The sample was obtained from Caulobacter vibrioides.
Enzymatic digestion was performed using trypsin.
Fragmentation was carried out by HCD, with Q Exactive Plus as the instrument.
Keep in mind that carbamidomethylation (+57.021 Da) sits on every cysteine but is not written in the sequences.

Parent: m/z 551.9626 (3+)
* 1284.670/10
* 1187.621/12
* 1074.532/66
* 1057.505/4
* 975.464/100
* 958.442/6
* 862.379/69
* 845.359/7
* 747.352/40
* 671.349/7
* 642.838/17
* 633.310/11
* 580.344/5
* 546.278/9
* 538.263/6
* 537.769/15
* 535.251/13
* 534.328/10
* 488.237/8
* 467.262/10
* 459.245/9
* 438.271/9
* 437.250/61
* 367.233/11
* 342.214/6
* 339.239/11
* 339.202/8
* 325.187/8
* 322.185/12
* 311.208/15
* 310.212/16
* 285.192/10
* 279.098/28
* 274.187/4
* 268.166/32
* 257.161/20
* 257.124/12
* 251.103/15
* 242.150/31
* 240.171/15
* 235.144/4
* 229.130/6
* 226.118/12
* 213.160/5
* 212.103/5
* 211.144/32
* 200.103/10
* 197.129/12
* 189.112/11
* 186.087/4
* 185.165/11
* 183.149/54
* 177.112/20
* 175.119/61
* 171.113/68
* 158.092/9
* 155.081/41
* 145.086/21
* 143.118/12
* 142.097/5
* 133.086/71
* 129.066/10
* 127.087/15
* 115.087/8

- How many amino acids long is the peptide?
  It has 16 residues.

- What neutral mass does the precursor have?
  That works out to 1652.866 Da: (m/z − 1.00728) × 3.

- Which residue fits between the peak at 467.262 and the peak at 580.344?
  The gap comes to 113.082. The residue that fits is leucine or isoleucine (L/I), residue mass 113.084.

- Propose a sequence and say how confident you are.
  IGAAGPIVIDNSSHFR, probability 0.99

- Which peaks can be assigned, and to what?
    175.12 y1 +R
  322.19 y2 +F
  459.25 y3 +H
  546.28 y4 +S
  633.31 y5 +S
  747.35 y6 +N
  862.38 y7 +D
  975.46 y8 +I
  488.24 y8++
  1074.53 y9 +V
  537.77 y9++
  1187.62 y10 +I
  1284.67 y11 +P
  642.84 y11++
  671.35 y12++ +G
  171.11 b2 +IG
  242.15 b3 +A
  467.26 b6 +AGP
  580.34 b7 +I
  158.09 y1-NH3
  845.36 y7-NH3
  958.44 y8-NH3
  1057.51 y9-NH3
  143.12 a2
  127.09 internal GP-CO
  129.07 internal GA
  155.08 internal GP
  183.15 internal PI-CO
  185.17 internal IV-CO
  200.10 internal GAA
  211.14 internal PI
  213.16 internal IV
  226.12 internal AGP
  257.12 internal GAAG
  268.17 internal GPI
  310.21 internal PIV
  339.20 internal AGPI
  367.23 internal GPIV

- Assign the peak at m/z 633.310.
  The ion y5 accounts for m/z 633.310: the last 5 residues (SSHFR), charge 1+.

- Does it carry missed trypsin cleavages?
  The peptide contains none.

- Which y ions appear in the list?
  y1, y2, y3, y4, y5, y6, y7, y8, y9, y10, y11 and y12.